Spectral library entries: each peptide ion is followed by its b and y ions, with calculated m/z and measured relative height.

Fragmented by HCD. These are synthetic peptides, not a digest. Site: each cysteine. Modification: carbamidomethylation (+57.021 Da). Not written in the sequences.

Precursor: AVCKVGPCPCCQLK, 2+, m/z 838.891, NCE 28
  1506.6685 / 46 "y12"
  1346.6378 / 76 "y11"
  1289.5258 / 47 "b11"
  1218.5428 / 358 "y10"
  1129.4951 / 36 "b10"
  1119.4744 / 1000 "y9"
  1062.4529 / 283 "y8"
  872.4117 / 53 "b8"
  805.3695 / 205 "y6"
  803.3721 / 44 "y13²⁺"
  765.8378 / 38 "b13²⁺"
  753.8378 / 404 "y12²⁺"
  708.3168 / 51 "y5"
  673.8225 / 159 "y11²⁺"
  615.3283 / 176 "b6"
  558.3068 / 497 "b5"
  459.2384 / 144 "b4"
  331.1435 / 267 "b3"
  147.1128 / 62 "y1"

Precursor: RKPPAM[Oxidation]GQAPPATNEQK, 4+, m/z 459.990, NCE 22
  953.4985 / 1 "b9"
  884.4472 / 4 "y8"
  787.3945 / 170 "y7"
  781.8908 / 1 "b15²⁺"
  717.3695 / 1 "b14²⁺"
  690.3417 / 73 "y6"
  660.3481 / 3 "b13²⁺"
  619.3046 / 92 "y5"
  609.8242 / 36 "b12²⁺"
  574.3057 / 1 "b11²⁺"
  550.3460 / 1 "b5"
  525.7793 / 30 "b10²⁺"
  521.5963 / 3 "b15³⁺"
  518.2569 / 31 "y4"
  478.2458 / 167 "y9²⁺"
  477.2529 / 1000 "b9²⁺"
  442.7273 / 128 "y8²⁺"
  441.7343 / 101 "b8²⁺"
  440.5678 / 11 "b13³⁺"
  406.8853 / 7 "b12³⁺"
  404.2140 / 4 "y3"
  394.2009 / 18 "y7²⁺"
  383.2062 / 20 "b11³⁺"
  350.8553 / 76 "b10³⁺"
  349.1943 / 2 "b6²⁺"
  318.5044 / 21 "b9³⁺"
  310.1559 / 14 "y5²⁺"
  294.8253 / 13 "b8³⁺"
  285.2033 / 1 "b2"
  275.1714 / 7 "y2"
  259.6321 / 2 "y4²⁺"
  147.1128 / 3 "y1"

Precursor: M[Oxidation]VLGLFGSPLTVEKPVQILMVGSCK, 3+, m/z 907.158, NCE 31
  1360.7181 / 78 "b13"
  1231.6755 / 144 "b12"
  1231.6537 / 144 "y11"
  1180.6394 / 76 "y22²⁺"
  1132.6071 / 47 "b11"
  1095.5867 / 97 "y20²⁺"
  1022.0525 / 112 "y19²⁺"
  993.5417 / 59 "y18²⁺"
  950.0258 / 78 "y17²⁺"
  907.4740 / 1000 "y8"
  794.3899 / 75 "y7"
  681.3058 / 60 "y6"
  550.2654 / 63 "y5"
  530.3007 / 50 "b5"
  451.1969 / 122 "y4"
  417.2166 / 99 "b4"
  394.1755 / 34 "y3"
  360.1952 / 201 "b3"
  247.1111 / 231 "b2"
  147.1128 / 66 "y1"

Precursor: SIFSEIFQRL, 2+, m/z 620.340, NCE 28
  1039.5571 / 1000 "y8"
  892.4887 / 709 "y7"
  805.4567 / 356 "y6"
  676.4141 / 452 "y5"
  563.3300 / 566 "y4"
  520.2822 / 69 "y8²⁺"
  416.2616 / 97 "y3"
  348.1918 / 96 "b3"
  288.2030 / 117 "y2"
  201.1234 / 403 "b2"
  132.1019 / 233 "y1"

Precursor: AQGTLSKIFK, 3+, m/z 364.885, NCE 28
  893.5455 / 46 "y8"
  836.5240 / 69 "y7"
  735.4763 / 504 "y6"
  622.3923 / 1000 "y5"
  535.3602 / 201 "y4"
  511.3057 / 31 "y9²⁺"
  447.2764 / 459 "y8²⁺"
  418.7657 / 181 "y7²⁺"
  407.2653 / 319 "y3"
  368.2418 / 261 "y6²⁺"
  311.6998 / 142 "y5²⁺"
  294.1812 / 657 "y2"
  268.1837 / 18 "y4²⁺"
  204.1363 / 16 "y3²⁺"
  200.1030 / 274 "b2"
  147.1128 / 581 "y1"

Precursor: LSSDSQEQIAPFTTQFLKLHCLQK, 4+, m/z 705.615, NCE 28
  1186.6765 / 13 "y9"
  1101.5906 / 17 "y18²⁺"
  1059.4952 / 25 "b10"
  1037.0693 / 21 "y17²⁺"
  988.4582 / 71 "b9"
  973.0400 / 81 "y16²⁺"
  926.5240 / 17 "y7"
  916.4980 / 262 "y15²⁺"
  880.9794 / 1000 "y14²⁺"
  875.3741 / 248 "b8"
  832.4531 / 73 "y13²⁺"
  806.4264 / 11 "y20³⁺"
  798.4291 / 153 "y6"
  777.4157 / 12 "y19³⁺"
  758.9189 / 101 "y12²⁺"
  747.3156 / 51 "b7"
  708.3950 / 29 "y11²⁺"
  685.3450 / 38 "y5"
  657.8712 / 12 "y10²⁺"
  618.2729 / 39 "b6"
  611.3344 / 80 "y15³⁺"
  587.6554 / 277 "y14³⁺"
  548.2861 / 27 "y4"
  506.2817 / 8 "y12³⁺"
  490.2144 / 15 "b5"
  403.1823 / 25 "b4"
  388.2554 / 11 "y3"
  275.1714 / 12 "y2"
  201.1234 / 62 "b2"
  147.1128 / 15 "y1"

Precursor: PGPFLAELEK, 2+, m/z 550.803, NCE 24
  1003.5459 / 342 "y9"
  954.4931 / 69 "b9"
  946.5244 / 227 "y8"
  849.4716 / 64 "y7"
  825.4505 / 51 "b8"
  712.3665 / 63 "b7"
  702.4033 / 133 "y6"
  589.3192 / 129 "y5"
  583.3239 / 52 "b6"
  518.2820 / 65 "y4"
  512.2867 / 99 "b5"
  502.2766 / 144 "y9²⁺"
  473.7658 / 1000 "y8²⁺"
  399.2027 / 51 "b4"
  389.2395 / 53 "y3"
  155.0815 / 258 "b2"
  147.1128 / 172 "y1"

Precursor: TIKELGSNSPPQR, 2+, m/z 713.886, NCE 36
  1212.6332 / 334 "y11"
  1084.5382 / 812 "y10"
  955.4955 / 949 "y9"
  842.4115 / 1000 "y8"
  785.3900 / 222 "y7"
  698.3580 / 139 "y6"
  606.8202 / 428 "y11²⁺"
  585.3607 / 51 "b5"
  584.3151 / 161 "y5"
  497.2831 / 405 "y4"
  472.2766 / 304 "b4"
  400.2303 / 83 "y3"
  343.2340 / 58 "b3"
  303.1775 / 14 "y2"
  215.1390 / 86 "b2"
  175.1190 / 352 "y1"

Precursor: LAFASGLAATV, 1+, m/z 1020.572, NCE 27
  903.4935 / 150 "b10"
  836.4512 / 50 "y9"
  802.4457 / 469 "b9"
  731.4086 / 923 "b8"
  660.3715 / 866 "b7"
  547.2875 / 1000 "b6"
  531.3137 / 79 "y6"
  490.2660 / 97 "b5"
  403.2340 / 199 "b4"
  332.1969 / 203 "b3"
  219.1339 / 39 "y2"
  185.1284 / 52 "b2"

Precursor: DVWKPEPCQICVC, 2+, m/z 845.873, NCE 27
  1512.6974 / 166 "b12"
  1476.6432 / 33 "y11"
  1413.6290 / 213 "b11"
  1290.5640 / 152 "y10"
  1253.5983 / 445 "b10"
  1162.4690 / 330 "y9"
  1140.5143 / 318 "b9"
  1012.4557 / 127 "b8"
  936.3736 / 347 "y7"
  852.4250 / 21 "b7"
  756.8524 / 45 "b12²⁺"
  755.3723 / 490 "b6"
  738.8253 / 97 "y11²⁺"
  707.3181 / 102 "b11²⁺"
  679.2902 / 25 "y5"
  627.3028 / 164 "b10²⁺"
  626.3297 / 24 "b5"
  570.7607 / 196 "b9²⁺"
  551.2316 / 120 "y4"
  529.2769 / 99 "b4"
  506.7315 / 26 "b8²⁺"
  438.1476 / 750 "y3"
  401.1819 / 320 "b3"
  278.1169 / 786 "y2"
  215.1026 / 216 "b2"
  179.0485 / 1000 "y1"

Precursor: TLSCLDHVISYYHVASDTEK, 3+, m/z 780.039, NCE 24
  1452.6827 / 76 "b12"
  1412.6692 / 56 "y12"
  1299.5852 / 59 "y11"
  1289.6195 / 71 "b11"
  1126.5562 / 79 "b10"
  1096.5018 / 112 "b19²⁺"
  1062.4888 / 1000 "y18²⁺"
  1049.4899 / 70 "y9"
  1018.9727 / 214 "y17²⁺"
  981.4567 / 231 "b17²⁺"
  938.9574 / 218 "y16²⁺"
  926.4400 / 58 "b8"
  886.4265 / 229 "y8"
  882.4154 / 261 "y15²⁺"
  844.9087 / 257 "b14²⁺"
  824.9019 / 104 "y14²⁺"
  795.3745 / 345 "b13²⁺"
  756.3724 / 65 "y13²⁺"
  749.3676 / 320 "y7"
  706.8383 / 67 "y12²⁺"
  650.2991 / 514 "y6"
  650.2962 / 514 "y11²⁺"
  606.7802 / 54 "y10²⁺"
  579.2620 / 73 "y5"
  563.7817 / 68 "b10²⁺"
  525.2485 / 100 "y9²⁺"
  462.2017 / 50 "b4"
  443.7169 / 257 "y8²⁺"
  377.2031 / 250 "y3"
  302.1711 / 81 "b3"
  276.1554 / 130 "y2"
  215.1390 / 335 "b2"
  147.1128 / 255 "y1"

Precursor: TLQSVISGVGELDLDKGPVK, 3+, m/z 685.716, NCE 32
  1413.7584 / 377 "y14"
  1326.7263 / 182 "y13"
  1269.7048 / 106 "y12"
  1170.6365 / 740 "y11"
  1113.6150 / 136 "y10"
  984.5724 / 272 "y9"
  921.0044 / 310 "y18²⁺"
  871.4883 / 400 "y8"
  856.9751 / 572 "y17²⁺"
  813.4590 / 306 "y16²⁺"
  763.9249 / 810 "y15²⁺"
  756.4614 / 266 "y7"
  707.3828 / 1000 "y14²⁺"
  663.8668 / 480 "y13²⁺"
  643.3774 / 178 "y6"
  635.3561 / 99 "y12²⁺"
  585.8219 / 314 "y11²⁺"
  557.3112 / 100 "y10²⁺"
  528.3504 / 362 "y5"
  492.7899 / 108 "y9²⁺"
  400.2554 / 299 "y4"
  343.1976 / 167 "b3"
  246.1812 / 41 "y2"
  215.1390 / 657 "b2"
  147.1128 / 285 "y1"

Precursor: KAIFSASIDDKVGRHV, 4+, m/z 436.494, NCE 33
  925.4850 / 202 "y8"
  810.4581 / 108 "y7"
  705.3930 / 54 "b7"
  695.4311 / 141 "y6"
  642.3387 / 67 "y12²⁺"
  618.3610 / 206 "b6"
  598.8228 / 273 "y11²⁺"
  567.3362 / 549 "y5"
  563.3042 / 1000 "y10²⁺"
  547.3239 / 344 "b5"
  519.7881 / 346 "y9²⁺"
  468.2677 / 630 "y4"
  463.2462 / 848 "y8²⁺"
  460.2918 / 368 "b4"
  411.2463 / 87 "y3"
  405.7327 / 373 "y7²⁺"
  348.2192 / 219 "y6²⁺"
  346.8612 / 39 "y9³⁺"
  313.2234 / 292 "b3"
  284.1717 / 61 "y5²⁺"
  255.1452 / 174 "y2"
  200.1394 / 84 "b2"
  118.0863 / 704 "y1"

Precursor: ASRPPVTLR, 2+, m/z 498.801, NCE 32
  822.4832 / 247 "b8"
  709.3992 / 144 "b7"
  682.4246 / 1000 "y6"
  608.3515 / 75 "b6"
  585.3719 / 120 "y5"
  488.3191 / 29 "y4"
  463.2825 / 39 "y8²⁺"
  419.7665 / 41 "y7²⁺"
  355.2032 / 54 "b7²⁺"
  341.7159 / 331 "y6²⁺"
  315.1775 / 469 "b3"
  175.1190 / 476 "y1"
  159.0764 / 49 "b2"